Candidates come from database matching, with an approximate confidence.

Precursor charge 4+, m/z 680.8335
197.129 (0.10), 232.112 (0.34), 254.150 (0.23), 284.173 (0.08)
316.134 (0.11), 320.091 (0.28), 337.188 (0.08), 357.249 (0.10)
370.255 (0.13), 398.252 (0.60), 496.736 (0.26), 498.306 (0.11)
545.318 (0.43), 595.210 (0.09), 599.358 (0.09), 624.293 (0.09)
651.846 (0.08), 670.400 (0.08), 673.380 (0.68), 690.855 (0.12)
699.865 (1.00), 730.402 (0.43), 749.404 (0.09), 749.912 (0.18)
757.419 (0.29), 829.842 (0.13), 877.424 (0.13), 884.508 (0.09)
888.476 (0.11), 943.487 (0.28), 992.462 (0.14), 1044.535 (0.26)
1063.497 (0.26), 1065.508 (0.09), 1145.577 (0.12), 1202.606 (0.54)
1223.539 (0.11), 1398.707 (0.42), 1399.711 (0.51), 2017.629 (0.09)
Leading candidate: RQIFQGM(+15.99)DAC(+57.02)VPVGTTGESATLTHK (99%)
Monoisotopic mass: 2719.3058 Da
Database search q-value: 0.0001
Organism: Helicobacter pylori
Order not fixed by the main ion series: R1-I3, P12-V13, G17-E18, L22-T23, H24-K25
Labelled peaks:
197.129 (0.10) "int(VP)", 232.112 (0.34) "none", 254.150 (0.23) "int(PVG)", 284.173 (0.08) "y2"
316.134 (0.11) "none", 320.091 (0.28) "int(GM(+15.99)D)", 337.188 (0.08) "b5^2", 357.249 (0.10) "none"
370.255 (0.13) "a3", 398.252 (0.60) "b3", 496.736 (0.26) "b8^2", 498.306 (0.11) "y4"
545.318 (0.43) "b4", 595.210 (0.09) "none", 599.358 (0.09) "y5", 624.293 (0.09) "none"
651.846 (0.08) "none", 670.400 (0.08) "y6", 673.380 (0.68) "b5", 690.855 (0.12) "y14-18^2"
699.865 (1.00) "y14^2", 730.402 (0.43) "b6", 749.404 (0.09) "y15^2", 749.912 (0.18) "none"
757.419 (0.29) "y7", 829.842 (0.13) "none", 877.424 (0.13) "b7", 884.508 (0.09) "none"
888.476 (0.11) "none", 943.487 (0.28) "y9", 992.462 (0.14) "b8", 1044.535 (0.26) "y10"
1063.497 (0.26) "b9", 1065.508 (0.09) "none", 1145.577 (0.12) "y11", 1202.606 (0.54) "y12"
1223.539 (0.11) "b10", 1398.707 (0.42) "y14", 1399.711 (0.51) "y14 isotope", 2017.629 (0.09) "none"

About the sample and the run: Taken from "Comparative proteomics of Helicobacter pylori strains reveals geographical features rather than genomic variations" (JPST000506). Experimental condition: organism: Helicobacter pylori. The digesting enzyme was trypsin.